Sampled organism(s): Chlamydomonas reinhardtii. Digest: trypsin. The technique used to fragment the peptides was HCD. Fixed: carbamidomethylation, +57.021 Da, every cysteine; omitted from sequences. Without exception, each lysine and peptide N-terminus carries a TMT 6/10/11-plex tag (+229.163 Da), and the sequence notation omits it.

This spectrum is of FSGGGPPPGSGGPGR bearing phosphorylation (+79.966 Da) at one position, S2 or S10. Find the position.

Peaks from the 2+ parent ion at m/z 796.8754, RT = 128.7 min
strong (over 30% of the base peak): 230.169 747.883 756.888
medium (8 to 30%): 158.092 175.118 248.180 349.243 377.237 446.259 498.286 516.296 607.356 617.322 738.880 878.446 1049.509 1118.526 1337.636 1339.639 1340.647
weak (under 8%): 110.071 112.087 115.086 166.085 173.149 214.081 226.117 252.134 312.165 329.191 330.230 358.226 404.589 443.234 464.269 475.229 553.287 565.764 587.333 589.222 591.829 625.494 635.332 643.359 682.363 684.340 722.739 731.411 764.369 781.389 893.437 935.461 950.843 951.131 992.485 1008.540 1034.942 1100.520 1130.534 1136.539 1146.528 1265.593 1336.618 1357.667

The answer is S2, corresponding to FS(ph)GGGPPPGSGGPGR. The signal assigned to y10 at 878.446, y11 at 935.461 and y13 at 1049.509 is compatible with S2 and not with S10.

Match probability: 0.99
Marked peaks: 112.087 = immonium R-NH3 | 158.092 = y1-NH3 | 175.118 = y1 | 230.169 = cleaved tag | 252.134 = internal GPP | 312.165 = y3-NH3 | 329.191 = y3 | 349.243 = a1 | 377.237 = b1 | 443.234 = y5 | 446.259 = b2-H3PO4 | 617.322 = b5-H3PO4 | 684.340 = y8 | 747.883 = parent-H3PO4^2 | 764.369 = y9-NH3 | 781.389 = y9 | 878.446 = y10 | 935.461 = y11 | 992.485 = y12 | 1049.509 = y13 | 1118.526 = y14-H3PO4